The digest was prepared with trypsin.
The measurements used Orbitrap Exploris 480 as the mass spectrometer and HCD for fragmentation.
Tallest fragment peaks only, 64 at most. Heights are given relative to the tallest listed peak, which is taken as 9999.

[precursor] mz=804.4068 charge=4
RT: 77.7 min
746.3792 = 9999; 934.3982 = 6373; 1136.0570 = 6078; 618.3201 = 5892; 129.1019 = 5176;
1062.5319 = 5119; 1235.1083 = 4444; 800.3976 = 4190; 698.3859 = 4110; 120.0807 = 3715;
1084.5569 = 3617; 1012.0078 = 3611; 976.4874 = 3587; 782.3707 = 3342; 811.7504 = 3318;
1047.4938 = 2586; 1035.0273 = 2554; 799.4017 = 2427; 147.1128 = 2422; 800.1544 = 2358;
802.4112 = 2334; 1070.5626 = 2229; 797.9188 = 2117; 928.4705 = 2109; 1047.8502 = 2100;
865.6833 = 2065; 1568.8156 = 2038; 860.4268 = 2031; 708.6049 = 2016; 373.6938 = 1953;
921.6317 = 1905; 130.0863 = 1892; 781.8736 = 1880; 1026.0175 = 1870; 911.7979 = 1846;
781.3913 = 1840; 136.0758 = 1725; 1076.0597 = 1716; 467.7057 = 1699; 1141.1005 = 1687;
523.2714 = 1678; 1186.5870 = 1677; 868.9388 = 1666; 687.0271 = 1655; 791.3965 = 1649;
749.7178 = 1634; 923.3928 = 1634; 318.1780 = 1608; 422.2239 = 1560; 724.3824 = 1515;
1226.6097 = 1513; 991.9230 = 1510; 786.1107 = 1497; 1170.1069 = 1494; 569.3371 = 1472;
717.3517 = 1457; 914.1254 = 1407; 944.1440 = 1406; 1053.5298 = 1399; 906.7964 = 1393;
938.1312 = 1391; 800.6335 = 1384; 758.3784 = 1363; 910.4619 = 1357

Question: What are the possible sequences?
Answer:
#1 SSRTSVQPTFTASQYRALSVLGC[Carbamidomethyl]GHTSSTK: 99%

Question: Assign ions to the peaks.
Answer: y1 at 147.1128; y4 at 422.2239; y5 at 523.2714; y7 at 717.3517; y9 at 934.3982; y9^2 at 467.7057; y10 at 1047.4938; y16^2 at 868.9388; y18^2 at 976.4874; y19^2 at 1012.0078; y20^2 at 1062.5319; y21^2 at 1136.0570; y22^2 at 1186.5870; y22^3 at 791.3965; y23^2 at 1235.1083; y26^3 at 928.4705; b6 at 618.3201; b7 at 746.3792; b7^2 at 373.6938; b19^2 at 1035.0273; b20^2 at 1084.5569; b21^2 at 1141.1005; y1-18 at 129.1019; y1-17 at 130.0863; y16-17^2 at 860.4268; y20-18^2 at 1053.5298; y23-17^2 at 1226.6097; b19-18^2 at 1026.0175; precursor-17^4 at 800.1544; F immonium at 120.0807; Y immonium at 136.0758

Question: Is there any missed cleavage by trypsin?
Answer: 2 (after R3 and R16).